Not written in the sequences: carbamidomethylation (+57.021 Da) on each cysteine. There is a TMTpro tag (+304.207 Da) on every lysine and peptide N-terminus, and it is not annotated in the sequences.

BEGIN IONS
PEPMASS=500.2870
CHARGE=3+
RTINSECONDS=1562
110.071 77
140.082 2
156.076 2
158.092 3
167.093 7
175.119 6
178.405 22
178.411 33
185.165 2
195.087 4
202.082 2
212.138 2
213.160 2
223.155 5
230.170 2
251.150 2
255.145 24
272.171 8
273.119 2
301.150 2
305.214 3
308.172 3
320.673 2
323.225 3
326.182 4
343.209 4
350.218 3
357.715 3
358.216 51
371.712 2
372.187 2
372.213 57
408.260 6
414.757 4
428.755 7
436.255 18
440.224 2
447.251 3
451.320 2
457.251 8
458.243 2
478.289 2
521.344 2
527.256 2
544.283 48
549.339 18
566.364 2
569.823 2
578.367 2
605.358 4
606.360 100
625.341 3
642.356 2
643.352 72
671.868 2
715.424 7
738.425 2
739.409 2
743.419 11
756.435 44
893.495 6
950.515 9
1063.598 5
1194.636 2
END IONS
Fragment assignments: y1 175.119, y2 272.171, y3 343.209, y4 457.251, y5 544.283, y6 643.352, y7 756.435, y8 893.495, y8 2+ 447.251, y9 950.515, y10 1063.598, b1 436.255, b2 549.339, b3 606.360, b4 743.419, b4 2+ 372.213, b5 2+ 428.755, b6 2+ 478.289, y1-NH3 158.092, y2-NH3 255.145, y3-NH3 326.182, y4-NH3 440.224, y5-NH3 527.256, y6-H2O 625.341, y7-H2O 738.425, y7-NH3 739.409, b8-H2O 2+ 569.823, a1 408.260, a2 521.344, a3 578.367, a4 715.424, internal GH-CO 167.093, internal LV-CO 185.165, internal GH 195.087, internal SN 202.082, internal LV 213.160, internal HL-CO 223.155, internal HL 251.150, internal SNA 273.119, internal VSN 301.150, internal LGH 308.172, internal HLV 350.218, internal VSNA 372.187, H immonium 110.071, cleaved tag 305.214
Top hit: MLGHLVSNAPR, 99%
Modified residues: only the fixed ones; Molecular formula: C59[13C]7H112N18[15N]2O17S; Monoisotopic mass: 1497.8411 Da; Share of listed intensity explained: 81%; Bond coverage: 10 of 10; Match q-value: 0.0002; Protein: Serine/threonine-protein kinase mTOR (MTOR, P42345); Protein positions: 756-766; Protein's organism: Homo sapiens

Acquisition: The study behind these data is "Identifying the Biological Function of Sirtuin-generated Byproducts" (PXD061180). The sample comes from Homo sapiens. Sample details: strain: HCT116; material: cell lysate; extract: soluble fraction after 48-58 °C heat gradient; multiplexed treatments: water control, O-acetyl-ADP-ribose, ADP-ribose, nicotinamide, NAD, AMP (1 mM each). The digestion used trypsin. The peptide ions were fragmented by HCD; the mass spectrometer was Orbitrap Fusion Lumos.